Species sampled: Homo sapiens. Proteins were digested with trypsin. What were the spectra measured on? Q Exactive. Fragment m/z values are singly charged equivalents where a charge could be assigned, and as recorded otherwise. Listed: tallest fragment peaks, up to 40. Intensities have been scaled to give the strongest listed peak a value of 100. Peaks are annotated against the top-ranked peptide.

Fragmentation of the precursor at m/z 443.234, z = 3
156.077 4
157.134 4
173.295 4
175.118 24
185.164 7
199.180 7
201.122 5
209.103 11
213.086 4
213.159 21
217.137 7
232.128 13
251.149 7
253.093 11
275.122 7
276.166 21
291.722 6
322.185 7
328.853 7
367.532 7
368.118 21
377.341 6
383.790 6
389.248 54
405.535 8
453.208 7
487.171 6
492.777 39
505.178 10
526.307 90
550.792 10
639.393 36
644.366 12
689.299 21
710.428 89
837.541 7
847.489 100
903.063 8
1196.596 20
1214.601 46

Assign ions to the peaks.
[(847.489, "y7"), (526.307, "y4"), (710.428, "y6"), (389.248, "y3"), (1214.601, "y10"), (492.777, "y8^2"), (639.393, "y5"), (175.118, "y1"), (368.118, "internal DDH"), (276.166, "y2"), (689.299, "b6"), (1196.596, "y10-H2O"), (253.093, "internal DH"), (209.103, "internal HA"), (505.178, "internal DDHH"), (405.535, "y10^3"), (251.149, "internal LH"), (322.185, "internal HAL"), (328.853, "y8^3"), (201.122, "a2")]

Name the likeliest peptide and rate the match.
LDDHHALHLTR, 99%